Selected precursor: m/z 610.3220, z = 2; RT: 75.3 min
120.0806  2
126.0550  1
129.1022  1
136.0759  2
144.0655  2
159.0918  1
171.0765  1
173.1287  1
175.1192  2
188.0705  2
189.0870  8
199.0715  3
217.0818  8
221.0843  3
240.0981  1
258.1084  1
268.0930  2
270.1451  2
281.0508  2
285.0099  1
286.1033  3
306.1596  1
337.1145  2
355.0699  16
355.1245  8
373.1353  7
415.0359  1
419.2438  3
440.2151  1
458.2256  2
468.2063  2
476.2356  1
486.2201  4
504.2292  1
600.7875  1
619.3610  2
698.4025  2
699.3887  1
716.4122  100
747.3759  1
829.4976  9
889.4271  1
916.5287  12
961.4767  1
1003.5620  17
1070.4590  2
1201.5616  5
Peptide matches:
1. DTSSLPTVIMR - 0.99
Modified residues: none
Monoisotopic mass: 1218.6278 Da
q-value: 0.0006
Measured neutral mass: 1218.629 Da
Stretches of unproven order: D1-T2, T7-V8
Marked peaks: 175.1192 = y1, 306.1596 = y2, 419.2438 = y3, 619.3610 = y5, 716.4122 = y6, 829.4976 = y7, 916.5287 = y8, 1003.5620 = y9, 217.0818 = b2, 504.2292 = b5, 698.4025 = y6-H2O, 699.3887 = y6-NH3, 199.0715 = b2-H2O, 286.1033 = b3-H2O, 373.1353 = b4-H2O, 486.2201 = b5-H2O, 189.0870 = a2, 476.2356 = a5

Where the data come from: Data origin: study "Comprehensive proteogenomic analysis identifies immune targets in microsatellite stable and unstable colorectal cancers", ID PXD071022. Organism(s): Homo sapiens. The sample: material: primary tumor tissue (colon); clinical group: colorectal adenocarcinoma; extract: HLA class I peptides (W6/32 immunoprecipitation). Digestion enzyme: none used. MS/MS acquired on Orbitrap Ascend.